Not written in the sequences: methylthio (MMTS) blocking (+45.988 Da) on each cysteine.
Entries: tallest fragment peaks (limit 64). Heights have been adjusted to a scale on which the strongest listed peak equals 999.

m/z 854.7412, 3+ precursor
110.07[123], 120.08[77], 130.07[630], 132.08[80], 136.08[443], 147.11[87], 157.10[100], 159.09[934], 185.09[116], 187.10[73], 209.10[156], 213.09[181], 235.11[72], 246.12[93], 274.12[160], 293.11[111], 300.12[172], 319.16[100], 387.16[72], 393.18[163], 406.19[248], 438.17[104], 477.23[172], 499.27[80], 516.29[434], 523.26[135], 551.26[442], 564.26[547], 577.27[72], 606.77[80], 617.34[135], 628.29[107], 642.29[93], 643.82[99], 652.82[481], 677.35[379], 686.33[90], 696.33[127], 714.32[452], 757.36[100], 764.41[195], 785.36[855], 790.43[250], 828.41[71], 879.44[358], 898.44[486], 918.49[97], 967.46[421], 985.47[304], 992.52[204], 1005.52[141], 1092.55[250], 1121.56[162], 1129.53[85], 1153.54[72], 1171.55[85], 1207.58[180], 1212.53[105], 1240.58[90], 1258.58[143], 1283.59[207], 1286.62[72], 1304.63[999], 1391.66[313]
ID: AHDGGIYAISWSPDSSQLLSASGDK, probability 99%
Mods: none
Formula: C111H168N30O40
Monoisotopic mass: 2561.2034 Da
Precursor error: -0.6 ppm
Matched intensity: 76%
Bonds covered: 20 of 24
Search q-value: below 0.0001
Order taken from the database: A1-H2, D3-G5, G23-D24
Marked peaks:
110.07[123] = Imm-H, 120.08[77] = n/a, 130.07[630] = n/a, 132.08[80] = n/a, 136.08[443] = Imm-Y, 147.11[87] = y1, 157.10[100] = n/a, 159.09[934] = Imm-W, 185.09[116] = n/a, 187.10[73] = n/a, 209.10[156] = b2, 213.09[181] = internal PD, 235.11[72] = internal YA, 246.12[93] = internal SW-CO, 274.12[160] = internal SW, 293.11[111] = n/a, 300.12[172] = internal SPD, 319.16[100] = y3, 387.16[72] = n/a, 393.18[163] = b8++, 406.19[248] = y4, 438.17[104] = b5, 477.23[172] = y5, 499.27[80] = n/a, 516.29[434] = n/a, 523.26[135] = a6, 551.26[442] = b6, 564.26[547] = y6, 577.27[72] = n/a, 606.77[80] = n/a, 617.34[135] = n/a, 628.29[107] = internal PDSSQL, 642.29[93] = n/a, 643.82[99] = y13-H2O++, 652.82[481] = y13++, 677.35[379] = y7, 686.33[90] = a7, 696.33[127] = y14++, 714.32[452] = b7, 757.36[100] = a8, 764.41[195] = n/a, 785.36[855] = b8, 790.43[250] = y8, 828.41[71] = n/a, 879.44[358] = n/a, 898.44[486] = b9, 918.49[97] = y9, 967.46[421] = b10-H2O, 985.47[304] = b10, 992.52[204] = n/a, 1005.52[141] = y10, 1092.55[250] = y11, 1121.56[162] = n/a, 1129.53[85] = n/a, 1153.54[72] = b11-H2O, 1171.55[85] = b11, 1207.58[180] = y12, 1212.53[105] = n/a, 1240.58[90] = b12-H2O, 1258.58[143] = b12, 1283.59[207] = n/a, 1286.62[72] = y13-H2O, 1304.63[999] = y13, 1391.66[313] = y14

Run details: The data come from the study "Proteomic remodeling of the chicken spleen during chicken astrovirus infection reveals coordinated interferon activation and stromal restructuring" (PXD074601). Sample origin: Gallus gallus. Recorded for this sample: strain: specific-pathogen-free White Leghorn; material: spleen; time: 4 days post-infection. Protease used: trypsin. Which instrument? Q Exactive.